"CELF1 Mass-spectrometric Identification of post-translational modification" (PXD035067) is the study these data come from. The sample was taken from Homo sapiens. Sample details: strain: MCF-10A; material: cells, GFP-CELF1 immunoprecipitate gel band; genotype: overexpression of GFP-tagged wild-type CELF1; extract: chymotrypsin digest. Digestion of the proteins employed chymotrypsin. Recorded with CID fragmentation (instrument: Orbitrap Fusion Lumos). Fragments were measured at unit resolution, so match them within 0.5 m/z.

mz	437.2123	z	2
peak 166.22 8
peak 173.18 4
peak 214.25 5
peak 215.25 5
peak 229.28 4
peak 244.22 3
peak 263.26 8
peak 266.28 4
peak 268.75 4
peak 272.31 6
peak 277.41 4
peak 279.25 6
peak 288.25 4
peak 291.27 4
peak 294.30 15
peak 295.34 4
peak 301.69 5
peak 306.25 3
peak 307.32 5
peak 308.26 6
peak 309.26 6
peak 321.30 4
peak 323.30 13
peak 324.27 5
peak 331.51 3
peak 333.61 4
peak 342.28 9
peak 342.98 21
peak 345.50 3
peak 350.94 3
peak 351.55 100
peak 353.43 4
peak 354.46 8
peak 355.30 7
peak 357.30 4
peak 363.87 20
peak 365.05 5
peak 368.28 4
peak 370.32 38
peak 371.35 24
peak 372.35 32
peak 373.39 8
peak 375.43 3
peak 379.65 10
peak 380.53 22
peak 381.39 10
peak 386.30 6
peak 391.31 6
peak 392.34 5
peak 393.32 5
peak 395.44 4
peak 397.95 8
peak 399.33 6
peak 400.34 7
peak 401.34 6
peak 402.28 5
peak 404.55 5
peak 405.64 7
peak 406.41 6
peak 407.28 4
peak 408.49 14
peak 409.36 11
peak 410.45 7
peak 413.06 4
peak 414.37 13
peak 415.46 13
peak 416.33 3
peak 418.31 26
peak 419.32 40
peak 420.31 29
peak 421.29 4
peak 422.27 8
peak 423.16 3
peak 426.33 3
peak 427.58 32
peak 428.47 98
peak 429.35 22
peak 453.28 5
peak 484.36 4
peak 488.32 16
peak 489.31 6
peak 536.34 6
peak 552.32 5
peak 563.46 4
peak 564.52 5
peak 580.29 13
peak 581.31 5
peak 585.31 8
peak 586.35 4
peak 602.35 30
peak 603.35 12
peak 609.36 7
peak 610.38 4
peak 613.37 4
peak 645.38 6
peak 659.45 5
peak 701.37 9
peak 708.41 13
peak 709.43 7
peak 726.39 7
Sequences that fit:
- GDVNGHKF - 99%
Elemental formula: C38H56N12O12
Error: -4.6 ppm
Matched intensity: 32%
Bond coverage: 5 of 7
Protein match: Green fluorescent protein (GFP, P42212)
Location: 20-27
Protein's organism: Aequorea victoria
Termini: one end was not made by the enzyme
Order taken from the database: G1-D2, G5-H6
Peak assignments: 351.55 (y6++), 428.47 (parent-H2O++), 602.35 (y5), 488.32 (y4), 294.30 (y2), 580.29 (b6), 708.41 (b7), 603.35 (y5 M+1), 701.37 (y6), 166.22 (y1), 709.43 (b7 M+1), 386.30 (b4), 489.31 (y4 M+1), 581.31 (b6 M+1), 173.18 (b2), 244.22 (a3)